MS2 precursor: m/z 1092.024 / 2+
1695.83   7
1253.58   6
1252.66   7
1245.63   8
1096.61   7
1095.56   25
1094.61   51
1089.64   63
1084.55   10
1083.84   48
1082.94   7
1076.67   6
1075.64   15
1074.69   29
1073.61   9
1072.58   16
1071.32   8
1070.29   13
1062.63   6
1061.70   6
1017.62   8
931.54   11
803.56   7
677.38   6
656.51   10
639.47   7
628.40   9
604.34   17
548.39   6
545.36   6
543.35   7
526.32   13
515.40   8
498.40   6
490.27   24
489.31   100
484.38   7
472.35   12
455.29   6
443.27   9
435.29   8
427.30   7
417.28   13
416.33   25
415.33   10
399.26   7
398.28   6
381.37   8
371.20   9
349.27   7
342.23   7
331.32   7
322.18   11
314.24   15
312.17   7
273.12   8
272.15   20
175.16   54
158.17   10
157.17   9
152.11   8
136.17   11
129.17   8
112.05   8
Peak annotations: 175.16 = y1+, 489.31 = y5+, 604.34 = y6+, 931.54 = y9+, 1094.61 = y10+, 272.15 = b2+, 472.35 = b4+, 543.35 = b5+, 656.51 = b6+, 803.56 = b7+, 1089.64 = b10+, 545.36 = b10++, 1252.66 = b11+, 157.17 = y1-H2O+, 158.17 = y1-NH3+, 314.24 = y3-NH3+, 415.33 = y4-NH3+, 342.23 = b3-NH3+, 455.29 = b4-NH3+, 526.32 = b5-NH3+, 639.47 = b6-NH3+, 1072.58 = b10-NH3+, 129.17 = a1+, 515.40 = a5+, 628.40 = a6+, 1061.70 = a10+, 136.17 = imm. Y, 490.27 = y5+ isotope, 1073.61 = b10-NH3+ isotope, 1095.56 = y10+ isotope, 1253.58 = b11+ isotope
Interpretation: RDSLAIFGNDYPTEDGTGVR - 0.99
Modifications: none
Monoisotopic mass: 2182.0291 Da
Share of listed intensity explained: 62%
Backbone bonds with an ion: 10 of 19
Protein match: UDP-glucose 4-epimerase (galE, P09147)
Position in protein: 212-231
Precursor neutral mass: 2182.033 Da

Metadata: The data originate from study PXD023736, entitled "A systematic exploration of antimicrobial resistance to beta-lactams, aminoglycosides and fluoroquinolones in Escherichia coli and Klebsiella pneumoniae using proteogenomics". Source organism: Escherichia coli. The sample: material: cell pellet; medium: Mueller-Hinton II broth; time: overnight culture. Digested with trypsin. Run on Orbitrap Fusion Lumos, fragmented with HCD. MS2 resolution: low (0.5 m/z tolerance).